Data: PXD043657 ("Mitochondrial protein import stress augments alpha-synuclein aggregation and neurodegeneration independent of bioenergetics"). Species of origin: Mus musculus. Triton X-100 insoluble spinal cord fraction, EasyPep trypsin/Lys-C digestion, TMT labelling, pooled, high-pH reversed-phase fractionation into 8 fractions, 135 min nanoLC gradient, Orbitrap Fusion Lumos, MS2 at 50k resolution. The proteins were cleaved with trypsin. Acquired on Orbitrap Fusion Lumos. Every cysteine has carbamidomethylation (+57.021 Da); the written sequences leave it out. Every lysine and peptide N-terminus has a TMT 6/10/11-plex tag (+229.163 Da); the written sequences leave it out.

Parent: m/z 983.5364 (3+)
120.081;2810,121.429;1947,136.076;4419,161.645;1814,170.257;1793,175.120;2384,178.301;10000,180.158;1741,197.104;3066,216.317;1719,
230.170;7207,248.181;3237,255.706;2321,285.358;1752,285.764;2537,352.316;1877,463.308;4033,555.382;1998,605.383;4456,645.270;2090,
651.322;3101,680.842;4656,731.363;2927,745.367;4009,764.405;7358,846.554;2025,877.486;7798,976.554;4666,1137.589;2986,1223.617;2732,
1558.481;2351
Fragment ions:
ion	m/z
immonium Y	136.076
intact tag	230.170
y2+	463.308
y4+	605.383
b3+	651.322
b9++	680.842
b10++	745.367
b4+	764.405
b5+	877.486
b6+	976.554
b8+	1223.617
Match: YEELIVCSHEIAASTAQLVAASK
P(correct): 90%
Formula: C124[13C]8H216N30[15N]2O41S | Calculated monoisotopic mass: 2947.5731 Da | Explained intensity: 50% | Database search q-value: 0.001 | Protein match: Huntingtin-interacting protein 1-related protein (Hip1r, Q9JKY5) | Order not shown by the fragments: Y1-E3, C7-S8, I11-V19, S22-K23